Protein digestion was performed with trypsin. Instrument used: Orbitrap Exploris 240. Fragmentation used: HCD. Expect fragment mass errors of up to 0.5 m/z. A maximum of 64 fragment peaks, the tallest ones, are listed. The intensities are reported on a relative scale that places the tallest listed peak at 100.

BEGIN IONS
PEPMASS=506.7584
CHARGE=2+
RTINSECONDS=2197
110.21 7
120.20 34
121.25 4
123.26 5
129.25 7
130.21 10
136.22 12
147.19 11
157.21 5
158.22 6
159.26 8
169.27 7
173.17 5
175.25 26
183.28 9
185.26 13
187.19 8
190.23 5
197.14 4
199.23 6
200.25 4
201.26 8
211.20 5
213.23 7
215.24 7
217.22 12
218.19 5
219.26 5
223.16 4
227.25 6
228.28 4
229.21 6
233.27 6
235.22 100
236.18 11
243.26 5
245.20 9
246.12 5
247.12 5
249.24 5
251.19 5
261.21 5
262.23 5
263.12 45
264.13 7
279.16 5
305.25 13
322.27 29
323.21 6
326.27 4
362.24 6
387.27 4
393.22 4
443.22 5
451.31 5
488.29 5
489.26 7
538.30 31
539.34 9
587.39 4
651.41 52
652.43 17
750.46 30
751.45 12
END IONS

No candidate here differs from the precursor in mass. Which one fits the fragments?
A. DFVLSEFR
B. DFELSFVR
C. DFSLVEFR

It is A, DFVLSEFR.

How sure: very high, 99%
Labelled peaks:
175.25	y1
322.27	y2
451.31	y3
538.30	y4
651.41	y5
326.27	y5 2+
750.46	y6
263.12	b2
362.24	b3
157.21	y1-H2O
158.22	y1-NH3
305.25	y2-NH3
245.20	b2-H2O
235.22	a2
120.20	F immonium
539.34	y4 isotope
652.43	y5 isotope
751.45	y6 isotope